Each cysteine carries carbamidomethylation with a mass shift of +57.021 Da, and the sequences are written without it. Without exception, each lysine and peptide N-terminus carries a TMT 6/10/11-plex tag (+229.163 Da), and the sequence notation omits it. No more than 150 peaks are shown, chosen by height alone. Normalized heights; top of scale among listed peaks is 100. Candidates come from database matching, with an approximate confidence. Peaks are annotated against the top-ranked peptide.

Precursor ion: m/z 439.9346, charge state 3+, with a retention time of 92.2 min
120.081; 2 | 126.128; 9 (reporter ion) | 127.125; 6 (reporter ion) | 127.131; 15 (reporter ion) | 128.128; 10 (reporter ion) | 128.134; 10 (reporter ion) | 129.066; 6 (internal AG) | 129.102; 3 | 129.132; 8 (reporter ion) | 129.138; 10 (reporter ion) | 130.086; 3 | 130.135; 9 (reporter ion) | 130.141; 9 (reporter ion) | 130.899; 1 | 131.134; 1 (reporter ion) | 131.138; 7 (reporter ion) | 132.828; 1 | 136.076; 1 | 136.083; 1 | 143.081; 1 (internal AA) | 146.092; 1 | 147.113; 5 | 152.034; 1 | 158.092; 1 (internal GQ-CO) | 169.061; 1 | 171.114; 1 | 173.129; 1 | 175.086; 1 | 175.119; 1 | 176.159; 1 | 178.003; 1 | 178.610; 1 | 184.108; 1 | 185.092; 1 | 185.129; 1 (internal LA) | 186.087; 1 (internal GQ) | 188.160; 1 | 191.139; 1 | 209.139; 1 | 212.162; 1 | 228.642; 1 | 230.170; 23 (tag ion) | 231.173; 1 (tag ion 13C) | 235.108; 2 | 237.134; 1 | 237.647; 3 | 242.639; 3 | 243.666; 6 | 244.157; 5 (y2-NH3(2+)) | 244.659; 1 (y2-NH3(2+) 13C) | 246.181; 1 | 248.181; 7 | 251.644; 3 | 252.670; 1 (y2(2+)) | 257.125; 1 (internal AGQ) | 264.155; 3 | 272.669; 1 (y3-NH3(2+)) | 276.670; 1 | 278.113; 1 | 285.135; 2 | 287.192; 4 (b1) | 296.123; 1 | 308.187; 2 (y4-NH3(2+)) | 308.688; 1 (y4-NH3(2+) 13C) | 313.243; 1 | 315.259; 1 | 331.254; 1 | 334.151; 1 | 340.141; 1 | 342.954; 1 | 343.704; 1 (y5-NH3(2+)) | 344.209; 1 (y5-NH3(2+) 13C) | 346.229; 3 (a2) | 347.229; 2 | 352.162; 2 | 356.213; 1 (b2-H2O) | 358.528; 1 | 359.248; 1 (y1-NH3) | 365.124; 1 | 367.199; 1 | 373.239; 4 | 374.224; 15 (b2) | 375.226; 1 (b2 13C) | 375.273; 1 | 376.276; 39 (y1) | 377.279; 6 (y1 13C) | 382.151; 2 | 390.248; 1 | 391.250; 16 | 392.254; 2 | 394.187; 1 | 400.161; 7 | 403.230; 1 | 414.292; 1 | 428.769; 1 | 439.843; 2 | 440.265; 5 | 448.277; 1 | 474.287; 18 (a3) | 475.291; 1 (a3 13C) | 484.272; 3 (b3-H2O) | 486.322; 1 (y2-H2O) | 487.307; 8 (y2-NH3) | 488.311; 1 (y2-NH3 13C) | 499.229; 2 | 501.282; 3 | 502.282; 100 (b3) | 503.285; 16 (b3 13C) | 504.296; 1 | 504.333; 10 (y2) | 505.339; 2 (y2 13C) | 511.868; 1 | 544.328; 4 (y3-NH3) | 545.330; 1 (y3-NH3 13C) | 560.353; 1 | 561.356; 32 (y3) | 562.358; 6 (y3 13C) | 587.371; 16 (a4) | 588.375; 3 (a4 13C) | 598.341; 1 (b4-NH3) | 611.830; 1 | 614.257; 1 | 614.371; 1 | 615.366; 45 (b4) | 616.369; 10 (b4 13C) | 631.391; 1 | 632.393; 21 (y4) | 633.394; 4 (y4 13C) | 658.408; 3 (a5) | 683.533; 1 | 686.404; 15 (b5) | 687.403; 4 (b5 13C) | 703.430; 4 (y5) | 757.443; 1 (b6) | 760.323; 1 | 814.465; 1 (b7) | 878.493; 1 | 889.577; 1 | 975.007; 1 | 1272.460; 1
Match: GSQLAAGQK
ID confidence: 99%
Calculated monoisotopic mass: 1316.7818 Da
Error: +0.1 ppm
Explained intensity: 80%
Backbone bonds with an ion: 8 of 8
Taxon: Homo sapiens
Measured neutral mass: 1316.782 Da

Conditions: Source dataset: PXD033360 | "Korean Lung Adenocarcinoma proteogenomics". Species sampled: Homo sapiens. Protein cleavage by trypsin. Spectra were recorded on Q Exactive using HCD fragmentation.